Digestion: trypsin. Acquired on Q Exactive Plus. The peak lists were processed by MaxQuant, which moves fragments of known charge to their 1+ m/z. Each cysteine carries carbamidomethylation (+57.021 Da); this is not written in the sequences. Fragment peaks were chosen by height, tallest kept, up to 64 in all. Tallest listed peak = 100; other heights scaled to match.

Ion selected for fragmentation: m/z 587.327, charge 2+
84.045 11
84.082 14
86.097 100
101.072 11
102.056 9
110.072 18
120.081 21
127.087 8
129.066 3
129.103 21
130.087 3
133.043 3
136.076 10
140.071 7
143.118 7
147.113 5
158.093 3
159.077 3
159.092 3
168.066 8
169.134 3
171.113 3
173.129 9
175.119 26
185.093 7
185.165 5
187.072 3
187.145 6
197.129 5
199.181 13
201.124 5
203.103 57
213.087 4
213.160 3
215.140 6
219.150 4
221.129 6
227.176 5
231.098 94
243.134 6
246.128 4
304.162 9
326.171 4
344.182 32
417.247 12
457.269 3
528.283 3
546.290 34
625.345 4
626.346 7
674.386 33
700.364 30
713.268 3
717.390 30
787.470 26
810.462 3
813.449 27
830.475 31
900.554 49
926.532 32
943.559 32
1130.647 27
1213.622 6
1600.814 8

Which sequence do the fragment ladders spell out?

Given a precursor m/z of 587.327 and a charge of 2+, the neutral mass equals 1172.639 Da.

The y series goes from the C-terminus, and its starting value is water plus a proton (19.018):
y1 175.119: +156.101 = R
y2 304.162: +129.043 = E
y3 417.247: +113.085 = L/I
y4 546.290: +129.043 = E
y5 717.390: +171.100 = K(+43.01)
y6 830.475: +113.085 = L/I
y7 943.559: +113.084 = L/I
Remainder from the last y ion to MH+: 230.09 = a mass that would fit E + T

b series read N-terminus first; origin at a proton (1.007):
b2 231.098: +230.091 = a mass that would fit E + T, or M + V
b3 344.182: +113.084 = L/I
b4 457.269: +113.087 = L/I

That gives [230.091]LLK(carb)ELER; these steps do not settle the rest. Mass does not tell L from I, so L stands for either.

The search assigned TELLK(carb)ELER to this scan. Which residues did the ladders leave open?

230.091: TE, 230.090 by calculation
Total: 1172.640 Da calculated, 1172.639 Da from the precursor.

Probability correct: 0.90
Annotation:
84.045	imm E-H2O
86.097	imm L/I
102.056	imm E
158.093	y(1)-NH3
175.119	y(1)
199.181	int(LL-CO)
203.103	a(2)
213.087	b(2)-H2O
215.140	int(EL-CO)
227.176	int(LL)
231.098	b(2)
243.134	int(EL)
304.162	y(2)
326.171	b(3)-H2O
344.182	b(3)
417.247	y(3)
457.269	b(4)
528.283	y(4)-H2O
546.290	y(4)
700.364	y(5)-NH3
717.390	y(5)
813.449	y(6)-NH3
830.475	y(6)
926.532	y(7)-NH3
943.559	y(7)